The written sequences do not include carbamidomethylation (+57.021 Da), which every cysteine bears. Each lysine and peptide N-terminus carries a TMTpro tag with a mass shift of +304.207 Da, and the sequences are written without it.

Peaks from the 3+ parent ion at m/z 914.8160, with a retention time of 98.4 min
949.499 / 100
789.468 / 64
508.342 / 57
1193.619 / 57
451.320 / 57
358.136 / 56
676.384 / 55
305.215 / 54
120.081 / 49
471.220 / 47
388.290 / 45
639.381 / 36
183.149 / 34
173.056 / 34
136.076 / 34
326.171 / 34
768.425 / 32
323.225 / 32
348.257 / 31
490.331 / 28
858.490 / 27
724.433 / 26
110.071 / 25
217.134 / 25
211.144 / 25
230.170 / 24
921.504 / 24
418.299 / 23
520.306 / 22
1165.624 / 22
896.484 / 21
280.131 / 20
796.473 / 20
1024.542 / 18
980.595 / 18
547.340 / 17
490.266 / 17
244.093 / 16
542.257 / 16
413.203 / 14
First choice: LEELCPFPLDSLQQEMGK
Conf.: almost certain, 99%
Modified residues: only the fixed ones
Molecular formula: C109[13C]14H198N24[15N]4O37S2
Calculated mass: 2741.4265 Da
Precursor mass error: -0.1 ppm
Organism: Rattus norvegicus
Neutral mass: 2741.426 Da
Marked peaks:
| m/z | ion |
|---|---|
| 949.499 | b5+ |
| 789.468 | b4+ |
| 508.342 | y2+ |
| 1193.619 | b7+ |
| 451.320 | y1+ |
| 676.384 | b3+ |
| 305.215 | cleaved tag |
| 120.081 | imm(F) |
| 639.381 | y3+ |
| 183.149 | int PL-CO |
| 326.171 | int PLD |
| 768.425 | y4+ |
| 490.331 | y2-H2O+ |
| 211.144 | int PL |
| 921.504 | a5+ |
| 418.299 | b1+ |
| 1165.624 | a7+ |
| 896.484 | y5+ |
| 1024.542 | y6+ |
| 547.340 | b2+ |
| 413.203 | int PLDS |

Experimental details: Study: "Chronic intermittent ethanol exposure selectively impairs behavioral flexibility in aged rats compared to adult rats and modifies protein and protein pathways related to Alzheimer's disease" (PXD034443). Taxon: Rattus norvegicus. Digestion enzyme: trypsin. MS instrument: Q Exactive HF.